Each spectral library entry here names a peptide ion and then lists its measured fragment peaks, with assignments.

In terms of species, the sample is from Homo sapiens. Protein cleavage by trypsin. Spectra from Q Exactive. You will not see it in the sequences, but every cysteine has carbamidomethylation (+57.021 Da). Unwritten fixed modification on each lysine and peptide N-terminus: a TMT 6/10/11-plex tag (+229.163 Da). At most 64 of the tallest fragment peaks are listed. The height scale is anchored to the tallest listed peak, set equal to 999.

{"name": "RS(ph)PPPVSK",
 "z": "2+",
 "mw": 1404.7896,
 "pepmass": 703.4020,
 "msms": [[110.0707, 48], [112.0864, 52, "imm. R-NH3"], [159.1328, 68], [165.1128, 46], [167.1172, 40, "int. PP-CO"], [175.1184, 59], [175.1559, 68], [176.1594, 172], [188.1591, 187], [195.1120, 61, "int. PP"], [198.1344, 83], [209.1026, 51], [230.1697, 999, "tag ion"], [247.1958, 77], [248.1802, 182], [264.1334, 60], [294.1804, 43, "int. PPV"], [325.2535, 40], [341.2499, 40], [343.2643, 111], [344.2487, 578], [369.2437, 96], [369.2794, 78], [376.2746, 238, "y1"], [386.2702, 329, "b1"], [395.2599, 76], [411.3022, 55], [413.2708, 42], [438.2655, 224], [445.3046, 54], [455.2916, 894, "b2-H3PO4"], [463.3066, 359, "y2"], [473.3008, 68], [535.3174, 42], [562.3757, 44, "y3"], [598.3560, 38], [599.3539, 63], [640.4136, 89], [645.4070, 43], [645.8992, 192], [654.4121, 507, "p-H3PO4^2+"], [659.4268, 404, "y4"], [663.4171, 496], [695.4086, 40], [696.4069, 69], [738.4695, 65, "y5-H2O"], [756.4795, 766, "y5"], [835.5211, 68, "y6-H2O"], [853.5317, 823, "y6"], [922.5549, 77, "y7-H3PO4"], [932.5514, 40, "b7-H3PO4"], [940.5689, 61], [950.5577, 116], [967.5882, 62], [968.5734, 43], [1122.7001, 61], [1132.6704, 88], [1133.6698, 117], [1149.6917, 201], [1150.6897, 321], [1167.7032, 129], [1168.7009, 171], [1177.6825, 77], [1178.6868, 168]]}
Probability: 0.99

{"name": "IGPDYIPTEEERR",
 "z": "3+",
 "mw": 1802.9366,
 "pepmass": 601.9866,
 "msms": [[112.0866, 53, "imm. R-NH3"], [115.0863, 31], [116.0703, 46], [119.0490, 28], [120.0801, 20], [136.0754, 428, "imm. Y"], [142.0855, 22], [155.0812, 42, "int. GP"], [157.1077, 18, "y1-H2O"], [158.0920, 31, "y1-NH3"], [166.1133, 56, "y2^2+"], [171.1122, 43, "int. PT-CO"], [175.1186, 291, "y1"], [175.1556, 21], [176.1593, 37], [181.0963, 24, "int. PT-H2O"], [188.1591, 44], [199.1068, 23, "int. PT"], [213.0866, 51, "int. PD"], [230.1697, 304, "tag ion"], [241.0809, 27, "int. EE-H2O"], [249.1588, 33], [259.0913, 21, "int. EE"], [270.1078, 74, "int. GPD"], [271.1282, 52], [304.1604, 19], [310.1385, 22], [315.2586, 98, "a1"], [331.2195, 31, "y2"], [342.1650, 24], [343.2533, 157, "b1"], [376.1489, 21, "int. PDY"], [376.2742, 60], [400.2745, 149, "b2"], [405.1761, 43], [457.1918, 22, "int. PTEE"], [458.7267, 73, "y7^2+"], [460.2605, 23, "y3"], [540.3687, 25], [584.3800, 99], [586.2345, 18, "int. PTEEE"], [611.3517, 21], [612.3539, 999, "b4"], [663.2940, 22], [701.3203, 27, "y5-NH3"], [742.3344, 90, "int. PTEEER"], [747.4216, 114, "a5"], [759.3601, 28], [760.3444, 119], [775.4169, 192, "b5"], [790.4549, 24], [791.4539, 46], [802.3661, 37, "y6-NH3"], [819.3925, 21, "y6"], [838.4008, 19], [856.4122, 78], [860.5016, 28, "a6"], [874.4224, 32], [881.4074, 20], [888.5001, 24, "b6"], [898.4334, 19, "y7-H2O"], [899.4196, 104, "y7-NH3"], [916.4447, 77, "y7"], [1046.5129, 23]]}
Probability: 0.99

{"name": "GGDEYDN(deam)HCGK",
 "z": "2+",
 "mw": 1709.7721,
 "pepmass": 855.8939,
 "msms": [[110.0712, 220, "imm. H"], [111.2571, 40], [116.3458, 47], [125.4807, 43], [138.0548, 61], [140.5340, 48], [154.9101, 48], [174.0348, 47], [175.1560, 84], [176.1590, 101], [177.0564, 44], [188.1592, 209], [229.1668, 53], [230.1698, 999, "tag ion"], [248.1805, 54], [287.1907, 74, "b1"], [334.8867, 42], [376.2754, 195, "y1"], [387.2550, 100], [412.8770, 57], [433.2971, 187, "y2"], [459.2397, 400, "b3"], [560.2891, 82, "a4"], [588.2831, 174, "b4"], [592.1892, 50], [593.3270, 340, "y3"], [633.3808, 64], [689.1998, 47], [723.3477, 62, "a5"], [725.8159, 52], [730.3857, 380, "y4"], [751.3450, 134, "b5"], [755.2239, 155], [845.4113, 107, "y5"], [866.3702, 256, "b6"], [933.3412, 53], [981.3972, 385, "b7"], [1118.4547, 96, "b8"], [1156.3236, 55], [1207.3735, 56], [1553.6471, 132]]}
Probability: 0.99

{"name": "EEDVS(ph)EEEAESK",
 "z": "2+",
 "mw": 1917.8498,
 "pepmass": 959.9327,
 "msms": [[110.0710, 75], [112.0864, 36], [136.0751, 37], [158.0917, 47], [158.1354, 34], [159.1325, 33], [167.0808, 49], [175.1185, 220], [175.1558, 76], [176.1592, 149], [185.0909, 37], [188.1591, 167], [230.1696, 999, "tag ion"], [248.1799, 36], [255.1445, 59], [272.1710, 199], [273.2114, 34], [331.2171, 312, "a1"], [359.2118, 281, "b1"], [376.2746, 225, "y1"], [400.2305, 32], [460.2579, 85, "a2"], [463.3063, 274, "y2"], [488.2553, 152, "b2"], [506.2646, 32], [529.2797, 38], [531.2974, 60], [557.2752, 86], [574.3400, 38, "y3-H2O"], [592.3496, 113, "y3"], [603.2807, 701, "b3"], [663.3854, 140, "y4"], [702.3483, 88, "b4"], [727.3466, 39], [739.3539, 44], [771.3692, 110, "b5-H3PO4"], [789.3815, 33], [792.4298, 86, "y5"], [846.9253, 216], [871.4121, 33], [872.4174, 60], [900.4080, 79, "b6-H3PO4"], [901.9381, 58], [903.4587, 37, "y6-H2O"], [910.9401, 259, "p-H3PO4^2+"], [919.9442, 102], [921.4737, 45, "y6"], [965.5004, 39], [966.5052, 57], [1029.4575, 85, "b7-H3PO4"], [1050.5167, 43, "y7"], [1119.5295, 96, "y8-H3PO4"], [1130.5063, 33], [1136.5791, 54], [1158.4996, 71, "b8-H3PO4"], [1218.6046, 123, "y9-H3PO4"], [1229.5385, 37, "b9-H3PO4"], [1333.6251, 36, "y10-H3PO4"], [1358.5818, 50, "b10-H3PO4"], [1462.6652, 41, "y11-H3PO4"], [1535.7141, 43], [1645.7328, 42], [1662.7494, 95], [1663.7551, 113]]}
Probability: 0.99